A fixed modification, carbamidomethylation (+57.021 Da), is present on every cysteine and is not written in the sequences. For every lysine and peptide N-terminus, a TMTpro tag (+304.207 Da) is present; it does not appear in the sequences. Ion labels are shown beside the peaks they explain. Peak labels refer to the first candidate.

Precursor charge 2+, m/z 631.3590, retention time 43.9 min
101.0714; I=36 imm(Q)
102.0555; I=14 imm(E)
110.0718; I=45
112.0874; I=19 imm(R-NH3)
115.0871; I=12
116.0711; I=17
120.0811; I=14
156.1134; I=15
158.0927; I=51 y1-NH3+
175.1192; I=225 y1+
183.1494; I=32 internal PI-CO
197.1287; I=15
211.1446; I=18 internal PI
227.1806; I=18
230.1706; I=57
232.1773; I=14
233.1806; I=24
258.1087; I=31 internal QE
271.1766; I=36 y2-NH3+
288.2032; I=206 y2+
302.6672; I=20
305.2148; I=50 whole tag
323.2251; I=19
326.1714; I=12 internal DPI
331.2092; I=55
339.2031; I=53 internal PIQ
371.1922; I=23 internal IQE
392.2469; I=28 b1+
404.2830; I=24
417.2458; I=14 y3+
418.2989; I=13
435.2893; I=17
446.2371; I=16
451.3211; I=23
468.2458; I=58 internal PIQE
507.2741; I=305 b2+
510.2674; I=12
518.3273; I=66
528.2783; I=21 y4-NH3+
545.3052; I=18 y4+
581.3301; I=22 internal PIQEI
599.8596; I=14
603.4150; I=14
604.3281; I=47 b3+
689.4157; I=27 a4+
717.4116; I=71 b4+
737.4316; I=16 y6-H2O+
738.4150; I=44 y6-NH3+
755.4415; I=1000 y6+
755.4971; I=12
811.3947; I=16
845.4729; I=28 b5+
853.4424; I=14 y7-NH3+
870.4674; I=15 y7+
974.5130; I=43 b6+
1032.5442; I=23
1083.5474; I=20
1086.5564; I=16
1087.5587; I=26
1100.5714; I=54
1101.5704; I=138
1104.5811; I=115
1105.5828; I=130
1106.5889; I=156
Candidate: SDPIQEIR 0.99
Mods: only the fixed ones
Formula: C48[13C]7H93N13[15N]2O18
Monoisotopic mass: 1260.6999 Da
Backbone bonds with an ion: 7 of 7
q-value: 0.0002
From protein: Endoplasmic reticulum resident protein 44 (ERP44, Q9BS26)
Residues: 141-148
Neutral mass: 1260.703 Da

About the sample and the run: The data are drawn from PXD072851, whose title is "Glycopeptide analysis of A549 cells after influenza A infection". The sample: organism: Homo sapiens; influenza A virus; strain: A549; material: cells; fraction: F13. Digestion protease: trypsin. Fragment ions were generated by HCD.